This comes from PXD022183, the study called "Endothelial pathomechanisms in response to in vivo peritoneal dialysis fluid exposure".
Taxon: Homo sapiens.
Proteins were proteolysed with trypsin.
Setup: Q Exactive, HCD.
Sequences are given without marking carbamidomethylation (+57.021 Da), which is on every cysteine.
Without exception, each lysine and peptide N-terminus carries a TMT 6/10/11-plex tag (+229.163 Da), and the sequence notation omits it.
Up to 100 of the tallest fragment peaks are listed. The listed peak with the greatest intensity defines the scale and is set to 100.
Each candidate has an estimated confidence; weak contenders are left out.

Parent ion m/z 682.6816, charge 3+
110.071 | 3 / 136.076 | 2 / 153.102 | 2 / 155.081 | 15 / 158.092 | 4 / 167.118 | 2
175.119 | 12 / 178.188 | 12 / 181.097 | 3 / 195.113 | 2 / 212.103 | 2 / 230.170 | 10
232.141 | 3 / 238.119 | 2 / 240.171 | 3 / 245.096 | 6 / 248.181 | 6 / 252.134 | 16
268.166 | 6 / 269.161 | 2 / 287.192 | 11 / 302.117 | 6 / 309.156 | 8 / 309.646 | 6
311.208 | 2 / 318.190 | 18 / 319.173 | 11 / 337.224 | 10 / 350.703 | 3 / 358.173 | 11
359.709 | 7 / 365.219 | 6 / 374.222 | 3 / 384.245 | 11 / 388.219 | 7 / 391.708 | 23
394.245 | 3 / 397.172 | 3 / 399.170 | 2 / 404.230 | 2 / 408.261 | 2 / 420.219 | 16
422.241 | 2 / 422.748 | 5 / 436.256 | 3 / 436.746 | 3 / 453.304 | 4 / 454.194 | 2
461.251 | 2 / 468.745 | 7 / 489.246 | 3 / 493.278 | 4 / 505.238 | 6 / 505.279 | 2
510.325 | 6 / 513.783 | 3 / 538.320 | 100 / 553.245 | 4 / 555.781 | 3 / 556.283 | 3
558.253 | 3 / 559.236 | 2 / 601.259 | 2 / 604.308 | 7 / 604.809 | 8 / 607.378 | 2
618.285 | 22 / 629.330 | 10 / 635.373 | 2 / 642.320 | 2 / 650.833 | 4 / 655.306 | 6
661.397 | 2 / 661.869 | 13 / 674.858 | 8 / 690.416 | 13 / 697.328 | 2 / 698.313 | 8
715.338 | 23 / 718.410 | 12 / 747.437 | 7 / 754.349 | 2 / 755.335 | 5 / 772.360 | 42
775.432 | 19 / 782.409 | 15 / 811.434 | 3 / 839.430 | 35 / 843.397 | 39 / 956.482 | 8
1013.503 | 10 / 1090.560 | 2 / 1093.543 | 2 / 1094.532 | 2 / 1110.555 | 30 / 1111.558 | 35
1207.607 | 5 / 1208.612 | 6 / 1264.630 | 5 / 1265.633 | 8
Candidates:
* GPPGPM[Oxidation]GPPGLAGPP[Oxidation]GESGR | 90%
Chemical formula: C85[13C]4H141N24[15N]O28S | Calculated mass: 2045.0203 Da | Explained intensity: 73% | Backbone bonds with an ion: 17 of 19 | Taxon: Homo sapiens | Order not shown by the fragments: P3-G4, G16-E17
Annotation: 155.081 -> internal PG, 158.092 -> y1-NH3, 167.118 -> internal PP-CO, 175.119 -> y1, 195.113 -> internal PP, 230.170 -> intact tag, 232.141 -> y2, 245.096 -> internal PM[Oxidation], 252.134 -> internal PPG, 268.166 -> internal PGL, 287.192 -> b1, 302.117 -> internal GPM[Oxidation], 309.156 -> internal GPPG, 309.646 -> y6²⁺, 319.173 -> y3, 358.173 -> y7²⁺, 365.219 -> internal PPGL, 384.245 -> b2, 397.172 -> internal PP[Oxidation]GE, 399.170 -> internal PGPM[Oxidation], 436.256 -> internal PPGLA, 453.304 -> a3, 493.278 -> internal PPGLAG, 505.238 -> y5, 510.325 -> a4, 538.320 -> b4, 553.245 -> internal PPGPM[Oxidation]G, 555.781 -> y12²⁺, 556.283 -> y12²⁺ 13C, 601.259 -> y6-NH3, 604.308 -> y13²⁺, 604.809 -> y13²⁺ 13C, 607.378 -> a5, 618.285 -> y6, 635.373 -> b5, 697.328 -> y7-H2O, 698.313 -> y7-NH3, 715.338 -> y7, 718.410 -> b6-CH4SO, 754.349 -> y8-H2O, 755.335 -> y8-NH3, 772.360 -> y8, 775.432 -> b7-CH4SO, 782.409 -> b6, 811.434 -> a7, 839.430 -> b7, 843.397 -> y9, 956.482 -> y10, 1013.503 -> y11, 1090.560 -> b10, 1110.555 -> y12, 1111.558 -> y12 13C, 1207.607 -> y13, 1208.612 -> y13 13C, 1264.630 -> y14, 1265.633 -> y14 13C